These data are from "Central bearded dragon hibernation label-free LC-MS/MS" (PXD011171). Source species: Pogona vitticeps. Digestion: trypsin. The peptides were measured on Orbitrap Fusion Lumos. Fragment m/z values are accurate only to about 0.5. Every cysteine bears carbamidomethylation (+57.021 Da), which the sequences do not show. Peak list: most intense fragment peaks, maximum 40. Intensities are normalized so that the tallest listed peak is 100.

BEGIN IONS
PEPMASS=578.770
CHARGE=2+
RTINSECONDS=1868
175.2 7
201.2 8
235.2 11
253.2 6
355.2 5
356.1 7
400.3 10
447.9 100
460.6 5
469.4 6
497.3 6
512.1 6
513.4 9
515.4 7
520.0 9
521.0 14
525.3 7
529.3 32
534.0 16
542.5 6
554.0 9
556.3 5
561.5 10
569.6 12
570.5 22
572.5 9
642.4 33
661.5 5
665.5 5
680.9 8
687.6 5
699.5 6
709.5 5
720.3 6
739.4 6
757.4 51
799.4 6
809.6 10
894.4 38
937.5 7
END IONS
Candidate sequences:
1. VYHDGCLHR, near certain, 99%
Mods: only the fixed ones
Protein match: PHD finger protein 24 isoform X1 (PHF24, A0ABM5FUT0)
Residues: 195-203
Fragment ions: 447.9 is y7^2+, 757.4 is y6, 894.4 is y7, 642.4 is y5, 529.3 is y8^2+, 569.6 is precursor-18^2+, 235.2 is a2, 400.3 is b3, 175.2 is y1, 515.4 is b4, 497.3 is b4-18, 739.4 is y6-18